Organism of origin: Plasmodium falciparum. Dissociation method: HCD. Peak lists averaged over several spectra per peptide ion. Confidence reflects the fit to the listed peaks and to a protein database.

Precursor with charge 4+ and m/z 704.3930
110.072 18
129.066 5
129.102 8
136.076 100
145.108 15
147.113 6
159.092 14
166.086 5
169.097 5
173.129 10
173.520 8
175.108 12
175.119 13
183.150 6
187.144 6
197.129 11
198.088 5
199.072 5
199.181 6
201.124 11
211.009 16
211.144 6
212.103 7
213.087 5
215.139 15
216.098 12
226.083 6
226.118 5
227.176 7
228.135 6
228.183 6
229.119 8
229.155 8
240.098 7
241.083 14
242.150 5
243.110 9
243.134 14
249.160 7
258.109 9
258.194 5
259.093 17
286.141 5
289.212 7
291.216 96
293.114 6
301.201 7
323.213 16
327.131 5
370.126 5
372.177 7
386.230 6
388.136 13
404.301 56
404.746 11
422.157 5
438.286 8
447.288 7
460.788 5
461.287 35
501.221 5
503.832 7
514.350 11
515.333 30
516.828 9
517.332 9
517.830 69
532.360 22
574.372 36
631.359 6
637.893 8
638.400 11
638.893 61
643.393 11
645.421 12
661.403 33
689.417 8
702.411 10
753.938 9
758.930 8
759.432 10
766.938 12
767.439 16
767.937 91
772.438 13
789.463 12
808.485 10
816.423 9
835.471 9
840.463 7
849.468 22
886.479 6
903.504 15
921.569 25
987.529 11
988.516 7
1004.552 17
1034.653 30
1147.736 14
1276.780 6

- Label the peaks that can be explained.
  291.216 is y1 +K[iTRAQ4plex] | 404.301 is y2 +I | 532.360 is y3 +Q | 661.403 is y4 +E | 789.463 is y5 +Q | 903.504 is y6 +N | 1004.552 is y7 +T | 258.194 is b1 +[iTRAQ4plex]-I | 645.421 is b3 +K[iTRAQ4plex]D | 323.213 is b3 2+ | 808.485 is b4 +Y | 404.746 is b4 2+ | 921.569 is b5 +L | 461.287 is b5 2+ | 1034.653 is b6 +L | 517.830 is b6 2+ | 1147.736 is b7 +L | 574.372 is b7 2+ | 1276.780 is b8 +E | 638.893 is b8 2+ | 767.937 is b10 2+ +EE | 849.468 is b11 2+ +Y | 514.350 is y3-H2O | 515.333 is y3-NH3 | 643.393 is y4-H2O | 772.438 is y5-NH3 | 386.230 is y5-H2O 2+ | 886.479 is y6-NH3 | 987.529 is y7-NH3 | 758.930 is b10-H2O 2+ | 840.463 is b11-H2O 2+ | 187.144 is IT-CO internal | 197.129 is IT-H2O internal | 198.088 is TN-H2O internal | 199.181 is LL-CO internal | 215.139 is IT internal | 216.098 is TN internal | 227.176 is LL internal | 240.098 is QE-H2O internal | 241.083 is EE-H2O internal | 242.150 is QI internal | 243.110 is NQ internal | 243.134 is LE internal | 258.109 is QE internal | 259.093 is EE internal | 293.114 is EY internal | 370.126 is EEE-H2O internal | 372.177 is LEE internal | 388.136 is EEE internal | 422.157 is EEY internal | 501.221 is LEEE internal | 136.076 is immonium Y | 145.108 is whole tag | 759.432 is b10-H2O 2+ M+1 | 988.516 is y7-NH3 M+1

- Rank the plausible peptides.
  [iTRAQ4plex]-IK[iTRAQ4plex]DYLLLEEEYITNQEQIK[iTRAQ4plex]
Probability correct: 99%

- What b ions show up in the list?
  b1, b3, b4, b5, b6, b7, b8, b10 and b11.